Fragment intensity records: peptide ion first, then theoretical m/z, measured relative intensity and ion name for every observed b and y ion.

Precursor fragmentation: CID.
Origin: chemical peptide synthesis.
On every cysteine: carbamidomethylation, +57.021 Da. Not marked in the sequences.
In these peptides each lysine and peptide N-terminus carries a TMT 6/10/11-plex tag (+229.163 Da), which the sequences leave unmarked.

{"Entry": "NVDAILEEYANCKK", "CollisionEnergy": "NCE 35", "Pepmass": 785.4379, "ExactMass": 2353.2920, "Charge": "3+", "moz": [344.213, 367.270, 376.276, 443.282, 447.286, 504.307, 539.826, 558.308, 621.357, 629.346, 685.879, 733.534, 742.430, 750.400, 806.942, 855.514, 863.484, 893.564, 899.003, 956.516, 984.556, 1006.050, 1007.607, 1078.644, 1113.599, 1241.708, 1276.662, 1347.699, 1370.750, 1461.742, 1499.793, 1612.877], "int": [17, 3, 15, 12, 9, 17, 12, 76, 45, 25, 23, 20, 46, 22, 13, 20, 14, 10, 100, 34, 19, 21, 21, 14, 24, 7, 5, 4, 4, 2, 3, 3], "annotation": ["b1", "y2(2+)", "y1", "b2", "y3(2+)", "y4(2+)", "y5(2+)", "b3", "y6(2+)", "b4", "y7(2+)", "y2", "b5", "y8(2+)", "y9(2+)", "b6", "y10(2+)", "y3", "y11(2+)", "y12(2+)", "b7", "y13(2+)", "y4", "y5", "b8", "y6", "b9", "b10", "y7", "b11", "y8", "y9"]}

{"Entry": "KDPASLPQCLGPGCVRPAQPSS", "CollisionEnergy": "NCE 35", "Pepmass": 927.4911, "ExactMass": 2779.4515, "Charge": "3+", "moz": [290.135, 294.218, 351.731, 400.258, 421.230, 435.776, 479.292, 529.756, 535.834, 578.282, 584.361, 586.283, 587.428, 606.793, 648.390, 663.335, 702.455, 728.405, 742.384, 743.350, 784.947, 799.508, 807.380, 813.458, 841.453, 855.906, 861.984, 870.545, 890.495, 912.448, 957.577, 970.510, 1001.483, 1020.045, 1040.009, 1058.505, 1070.661, 1098.095, 1155.557, 1167.714, 1182.140, 1212.579, 1246.169, 1294.696, 1295.772, 1325.663, 1455.803, 1485.694, 1568.887, 1613.752, 1625.909, 1710.805], "int": [6, 1, 55, 3, 2, 6, 13, 4, 27, 4, 4, 9, 9, 4, 27, 2, 40, 44, 20, 9, 36, 3, 1, 77, 11, 67, 4, 9, 11, 3, 10, 11, 8, 19, 2, 5, 54, 46, 57, 3, 15, 79, 100, 2, 6, 17, 2, 11, 5, 2, 6, 18], "annotation": ["y3", "b1(2+)", "b2(2+)", "b3(2+)", "y8(2+)", "b4(2+)", "b5(2+)", "y10(2+)", "b6(2+)", "y11(2+)", "b7(2+)", "y6", "b1", "y12(2+)", "b8(2+)", "y13(2+)", "b2", "b9(2+)", "y7", "y14(2+)", "b10(2+)", "b3", "y15(2+)", "b11(2+)", "y8", "y16(2+)", "b12(2+)", "b4", "b13(2+)", "y17(2+)", "b5", "b14(2+)", "y9", "b15(2+)", "y20(2+)", "y10", "b6", "b16(2+)", "y11", "b7", "b18(2+)", "y12", "b19(2+)", "b20(2+)", "b8", "y13", "b9", "y14", "b10", "y15", "b11", "y16"]}

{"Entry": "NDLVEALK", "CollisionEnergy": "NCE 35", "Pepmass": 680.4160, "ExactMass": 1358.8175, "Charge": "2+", "moz": [344.213, 345.223, 376.276, 459.240, 489.360, 560.397, 572.324, 671.393, 689.440, 788.508, 800.435, 871.472, 901.592, 984.556, 1016.619], "int": [14, 4, 38, 100, 24, 48, 35, 78, 33, 31, 40, 24, 69, 21, 13], "annotation": ["b1", "y4(2+)", "y1", "b2", "y2", "y3", "b3", "b4", "y4", "y5", "b5", "b6", "y6", "b7", "y7"]}

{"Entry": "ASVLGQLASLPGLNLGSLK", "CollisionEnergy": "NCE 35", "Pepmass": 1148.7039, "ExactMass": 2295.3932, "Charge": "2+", "moz": [376.276, 487.308, 489.360, 576.392, 600.392, 620.895, 633.413, 657.413, 699.930, 746.497, 756.472, 785.472, 820.501, 849.012, 860.540, 898.556, 955.088, 969.593, 973.624, 1030.646, 1056.625, 1127.699, 1169.709, 1240.783, 1323.783, 1327.815, 1398.852, 1436.867, 1511.936, 1550.910, 1663.994, 1697.016, 1721.016, 1810.100], "int": [14, 6, 1, 4, 16, 2, 5, 4, 100, 4, 2, 15, 2, 2, 9, 24, 3, 33, 10, 8, 25, 62, 23, 14, 1, 11, 14, 5, 5, 2, 2, 5, 2, 2], "annotation": ["y1", "b3", "y2", "y3", "b4", "y10(2+)", "y4", "b5", "y12(2+)", "y5", "y13(2+)", "b6", "y14(2+)", "y15(2+)", "y6", "b7", "y17(2+)", "b8", "y7", "y8", "b9", "y9", "b10", "y10", "b12", "y11", "y12", "b13", "y13", "b14", "b15", "y15", "b16", "y16"]}

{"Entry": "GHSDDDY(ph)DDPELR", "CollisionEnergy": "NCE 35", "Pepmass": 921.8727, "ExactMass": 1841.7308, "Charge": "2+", "moz": [288.203, 424.251, 511.283, 514.298, 626.310, 629.325, 665.227, 741.336, 744.352, 778.780, 834.817, 856.363, 987.382, 1102.409, 1214.420, 1217.436, 1329.447, 1332.463, 1419.495, 1555.542, 1556.554, 1668.626], "int": [15, 2, 2, 100, 15, 15, 1, 14, 1, 2, 2, 16, 8, 8, 25, 9, 94, 2, 2, 4, 3, 2], "annotation": ["y2", "b2", "b3", "y4", "b4", "y5", "b9(2+)", "b5", "y6", "y12(2+)", "b12(2+)", "b6", "y7", "y8", "b8", "y9", "b9", "y10", "y11", "b11", "y12", "b12"]}

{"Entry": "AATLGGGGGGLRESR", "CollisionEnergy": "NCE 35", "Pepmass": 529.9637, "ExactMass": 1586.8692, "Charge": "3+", "moz": [175.119, 262.151, 301.207, 359.204, 372.244, 387.714, 391.194, 416.225, 444.736, 473.292, 501.757, 547.295, 558.299, 586.376, 599.349, 608.823, 643.398, 644.342, 663.870, 700.419, 707.386, 717.400, 757.441, 814.462, 871.484, 928.505], "int": [3, 52, 3, 1, 4, 1, 3, 1, 2, 14, 3, 1, 4, 8, 7, 7, 10, 18, 100, 8, 17, 18, 6, 4, 2, 3], "annotation": ["y1", "y2", "b1", "y6(2+)", "b2", "y7(2+)", "y3", "y8(2+)", "y9(2+)", "b3", "y11(2+)", "y4", "y12(2+)", "b4", "b12(2+)", "y13(2+)", "b5", "y14(2+)", "b13(2+)", "b6", "b14(2+)", "y6", "b7", "b8", "b9", "b10"]}

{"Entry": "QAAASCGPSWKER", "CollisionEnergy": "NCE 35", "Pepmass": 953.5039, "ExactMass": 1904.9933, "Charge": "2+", "moz": [304.162, 358.229, 429.266, 500.303, 544.806, 571.340, 624.821, 658.372, 661.419, 668.337, 703.856, 739.375, 774.893, 801.927, 818.403, 847.499, 866.448, 875.424, 934.531, 972.477, 1031.583, 1059.509, 1088.605, 1245.588, 1248.636, 1335.668, 1406.705, 1477.742, 1548.779, 1602.846, 1731.889], "int": [1, 39, 31, 42, 3, 43, 4, 19, 11, 3, 7, 8, 22, 12, 16, 10, 43, 100, 5, 2, 26, 7, 38, 6, 27, 45, 38, 33, 33, 4, 22], "annotation": ["y2", "b1", "b2", "b3", "y7(2+)", "b4", "y8(2+)", "b5", "y3", "y9(2+)", "y10(2+)", "y11(2+)", "y12(2+)", "b11(2+)", "b6", "y4", "b12(2+)", "b7", "y5", "b8", "y6", "b9", "y7", "b10", "y8", "y9", "y10", "y11", "y12", "b11", "b12"]}